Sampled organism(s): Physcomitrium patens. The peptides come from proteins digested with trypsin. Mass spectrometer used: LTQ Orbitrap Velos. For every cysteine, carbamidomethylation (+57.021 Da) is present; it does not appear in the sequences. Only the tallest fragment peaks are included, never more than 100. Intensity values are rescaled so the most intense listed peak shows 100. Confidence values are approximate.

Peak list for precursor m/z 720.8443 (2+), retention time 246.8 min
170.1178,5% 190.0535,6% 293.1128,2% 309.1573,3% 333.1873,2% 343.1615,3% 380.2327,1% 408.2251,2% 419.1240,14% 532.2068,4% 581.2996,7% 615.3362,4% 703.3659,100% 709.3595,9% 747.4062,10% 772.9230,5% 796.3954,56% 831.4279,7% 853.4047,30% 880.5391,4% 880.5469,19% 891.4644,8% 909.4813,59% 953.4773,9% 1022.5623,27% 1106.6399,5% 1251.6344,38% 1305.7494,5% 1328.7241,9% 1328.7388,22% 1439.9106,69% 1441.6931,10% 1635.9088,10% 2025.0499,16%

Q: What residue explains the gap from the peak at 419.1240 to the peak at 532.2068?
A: The interval measures 113.0828 and matches leucine or isoleucine (L/I), residue mass 113.0841.

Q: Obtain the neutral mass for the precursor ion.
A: The m/z less the proton mass (1.00728), all multiplied by 2, is 1439.674 Da.

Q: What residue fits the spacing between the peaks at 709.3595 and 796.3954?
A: Subtraction gives 87.0359, which matches the residue mass of serine (S) (87.0320).

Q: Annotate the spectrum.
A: 333.1873 y3; 581.2996 y5; 709.3595 y6; 796.3954 y7; 909.4813 y8; 1022.5623 y9; 1251.6344 y11; 190.0535 b1; 419.1240 b3; 532.2068 b4; 891.4644 y8-H2O; 343.1615 int NDL

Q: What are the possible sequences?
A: [Acetyl]-M[Oxidation]NDLLSQTFSAR - 99%

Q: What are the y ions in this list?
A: y3, y5, y6, y7, y8, y9 and y11.